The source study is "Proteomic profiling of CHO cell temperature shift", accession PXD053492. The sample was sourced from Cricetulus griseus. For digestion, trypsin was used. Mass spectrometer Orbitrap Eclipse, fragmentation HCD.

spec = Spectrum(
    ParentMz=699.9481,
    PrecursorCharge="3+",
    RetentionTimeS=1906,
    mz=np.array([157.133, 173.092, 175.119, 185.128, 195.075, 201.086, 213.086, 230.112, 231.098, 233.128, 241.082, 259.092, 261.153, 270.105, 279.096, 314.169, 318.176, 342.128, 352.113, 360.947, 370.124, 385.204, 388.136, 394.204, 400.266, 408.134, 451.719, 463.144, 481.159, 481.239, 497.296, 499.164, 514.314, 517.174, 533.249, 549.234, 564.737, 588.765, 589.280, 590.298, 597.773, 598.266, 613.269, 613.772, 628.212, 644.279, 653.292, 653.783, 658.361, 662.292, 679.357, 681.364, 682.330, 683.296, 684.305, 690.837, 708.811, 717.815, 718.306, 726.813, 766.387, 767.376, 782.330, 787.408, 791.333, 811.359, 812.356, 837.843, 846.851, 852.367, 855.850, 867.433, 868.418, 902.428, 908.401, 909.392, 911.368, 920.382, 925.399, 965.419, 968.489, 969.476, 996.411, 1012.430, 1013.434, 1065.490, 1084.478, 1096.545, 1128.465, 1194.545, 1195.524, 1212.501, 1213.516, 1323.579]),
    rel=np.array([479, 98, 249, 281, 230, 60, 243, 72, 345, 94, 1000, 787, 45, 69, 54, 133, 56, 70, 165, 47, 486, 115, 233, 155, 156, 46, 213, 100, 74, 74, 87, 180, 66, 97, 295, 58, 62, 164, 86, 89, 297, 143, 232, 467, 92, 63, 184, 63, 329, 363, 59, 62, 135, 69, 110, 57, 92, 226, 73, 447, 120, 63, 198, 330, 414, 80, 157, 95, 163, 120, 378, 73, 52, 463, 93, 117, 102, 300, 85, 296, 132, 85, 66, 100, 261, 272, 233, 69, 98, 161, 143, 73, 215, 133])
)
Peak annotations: y1 +R 175.12; y3 +PK 400.27; y4 +N 514.31; y6 +GS 658.36; y7 +E 787.41; y7^2 394.20; y8 +D 902.43; y8^2 451.72; y9 +Y 1065.49; y9^2 533.25; y10 +E 1194.55; y10^2 597.77; y11 +E 1323.58; y11^2 662.29; y12^2 +E 726.81; y13^2 +E 791.33; y14^2 +E 855.85; y15^2 +E 920.38; b2 +EE 259.09; b3 +E 388.14; b4 +E 517.17; y7-H2O^2 385.20; y10-H2O^2 588.77; y11-H2O^2 653.29; y11-NH3^2 653.78; y12-H2O^2 717.82; y12-NH3^2 718.31; y13-H2O^2 782.33; y14-H2O^2 846.85; y15-H2O^2 911.37; b2-H2O 241.08; b3-H2O 370.12; b4-H2O 499.16; b5-H2O 628.21; a2 231.10; internal YD 279.10
Leading candidate: EEEEEEEEYDEGSNPKR - 0.99
Formula: C84H124N22O41
Monoisotopic mass: 2096.8294 Da
Explained intensity: 57%
Bonds covered: 13 of 16
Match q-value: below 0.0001
Neutral mass: 2096.822 Da